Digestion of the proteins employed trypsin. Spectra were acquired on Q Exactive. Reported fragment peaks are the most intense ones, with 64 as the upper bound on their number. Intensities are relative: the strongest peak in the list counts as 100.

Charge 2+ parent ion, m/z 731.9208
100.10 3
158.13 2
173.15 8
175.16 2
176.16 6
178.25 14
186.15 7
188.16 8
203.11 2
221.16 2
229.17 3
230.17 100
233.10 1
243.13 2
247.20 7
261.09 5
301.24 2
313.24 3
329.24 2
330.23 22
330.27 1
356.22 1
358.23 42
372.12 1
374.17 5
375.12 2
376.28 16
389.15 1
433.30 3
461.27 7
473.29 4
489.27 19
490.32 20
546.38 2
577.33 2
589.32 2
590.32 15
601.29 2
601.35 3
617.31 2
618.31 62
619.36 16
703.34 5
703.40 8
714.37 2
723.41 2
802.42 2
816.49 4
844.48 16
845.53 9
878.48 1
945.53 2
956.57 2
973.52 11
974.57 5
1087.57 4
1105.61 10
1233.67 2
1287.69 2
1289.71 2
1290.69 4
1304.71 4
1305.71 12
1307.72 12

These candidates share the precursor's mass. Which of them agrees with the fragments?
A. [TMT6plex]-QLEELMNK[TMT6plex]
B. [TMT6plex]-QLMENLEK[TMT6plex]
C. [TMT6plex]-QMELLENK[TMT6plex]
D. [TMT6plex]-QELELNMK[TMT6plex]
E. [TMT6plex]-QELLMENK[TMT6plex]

Candidate C. Ion types: b and y; matched: 6 for A, 4 for B, 12 for C, 4 for D and 8 for E.

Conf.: firm
Interpreted peaks:
y1	376.28
y2	490.32
y3	619.36
y5	845.53
y6	974.57
y7	1105.61
b1	358.23
b2	489.27
b3	618.31
b5	844.48
b6	973.52
b7	1087.57
y2-17	473.29
y3-18	601.35
y6-18	956.57
b3-17	601.29
b4-17	714.37
a1	330.23
a2	461.27
a3	590.32
a5	816.49
a6	945.53
precursor-17(2+)	723.41
internal-ME-28	233.10
internal-EL	243.13
internal-ME	261.09
internal-ELL	356.22
internal-MEL	374.17
cleaved tag	230.17